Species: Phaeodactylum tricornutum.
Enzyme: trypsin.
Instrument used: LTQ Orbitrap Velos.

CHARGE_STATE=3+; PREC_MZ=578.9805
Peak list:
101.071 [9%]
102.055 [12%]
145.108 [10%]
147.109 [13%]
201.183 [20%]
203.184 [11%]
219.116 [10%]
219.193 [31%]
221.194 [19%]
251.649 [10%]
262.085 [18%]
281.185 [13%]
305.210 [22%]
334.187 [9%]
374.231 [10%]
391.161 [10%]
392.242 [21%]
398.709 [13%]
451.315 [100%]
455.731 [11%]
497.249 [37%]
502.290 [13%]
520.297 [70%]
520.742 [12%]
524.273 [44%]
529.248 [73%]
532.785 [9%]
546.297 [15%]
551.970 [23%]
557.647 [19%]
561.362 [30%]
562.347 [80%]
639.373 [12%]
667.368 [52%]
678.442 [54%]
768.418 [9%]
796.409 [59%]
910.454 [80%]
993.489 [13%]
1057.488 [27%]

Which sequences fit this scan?
1. [iTRAQ8plex]-SQFENM[Oxidation]VQK[iTRAQ8plex]	very strong

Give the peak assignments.
Q immonium 101.071
E immonium 102.055
int(NM[Oxidation]) 262.085
cleaved tag 305.210
int(FEN) 391.161
b1+ 392.242
y1+ 451.315
b2-H2O+ 502.290
b2+ 520.297
parent-CH4SO+++ 557.647
y2-H2O+ 561.362
y2-NH3+ 562.347
a3+ 639.373
b3+ 667.368
y3+ 678.442
a4+ 768.418
b4+ 796.409
b5+ 910.454
b6-CH4SO+ 993.489
b6+ 1057.488

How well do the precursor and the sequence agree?
Referenced to the computed m/z of 578.9817, the error is -2.0 ppm.

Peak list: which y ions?
y1 and y3.